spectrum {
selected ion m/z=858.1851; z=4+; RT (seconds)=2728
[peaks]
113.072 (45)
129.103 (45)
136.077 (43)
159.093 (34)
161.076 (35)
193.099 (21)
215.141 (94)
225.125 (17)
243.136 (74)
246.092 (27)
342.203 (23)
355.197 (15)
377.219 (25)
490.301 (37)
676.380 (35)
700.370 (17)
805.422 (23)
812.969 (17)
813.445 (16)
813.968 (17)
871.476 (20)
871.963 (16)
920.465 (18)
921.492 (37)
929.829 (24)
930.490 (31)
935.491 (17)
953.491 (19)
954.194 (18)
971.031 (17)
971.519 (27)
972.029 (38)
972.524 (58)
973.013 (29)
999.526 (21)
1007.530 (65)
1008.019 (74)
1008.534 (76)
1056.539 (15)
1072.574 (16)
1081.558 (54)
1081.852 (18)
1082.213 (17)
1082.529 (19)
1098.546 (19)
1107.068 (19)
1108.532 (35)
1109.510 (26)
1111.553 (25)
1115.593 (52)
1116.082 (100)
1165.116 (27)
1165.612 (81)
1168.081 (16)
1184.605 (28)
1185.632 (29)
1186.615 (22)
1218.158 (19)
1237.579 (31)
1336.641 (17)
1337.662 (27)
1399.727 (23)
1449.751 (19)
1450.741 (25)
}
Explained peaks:
377.219 → y3
490.301 → y4
676.380 → y5
805.422 → y6
920.465 → y7
1108.532 → y9
1237.579 → y10
1336.641 → y11
1449.751 → y12
929.829 → y24+++
953.491 → y25+++
246.092 → b3
161.076 → a2
342.203 → IVE internal
355.197 → PEK internal
136.077 → imm Y
159.093 → imm W
Proposed sequence: GMGYYAPEKVLTNADLEKIVETSDEWITTR
Probability: 90%
Molecular formula: C152H237N37O51S
Monoisotopic mass: 3428.6810 Da
Matched intensity: 23%
Precursor neutral mass: 3428.711 Da
Order not fixed by the main ion series: G1-G3, P7-K18, T22-S23, T28-R30

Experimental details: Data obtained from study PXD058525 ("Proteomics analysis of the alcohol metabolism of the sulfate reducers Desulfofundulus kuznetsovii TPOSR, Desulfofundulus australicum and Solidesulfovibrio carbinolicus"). Digestion protease: trypsin. Instrument used: Orbitrap Exploris 480. Fragmentation used: HCD.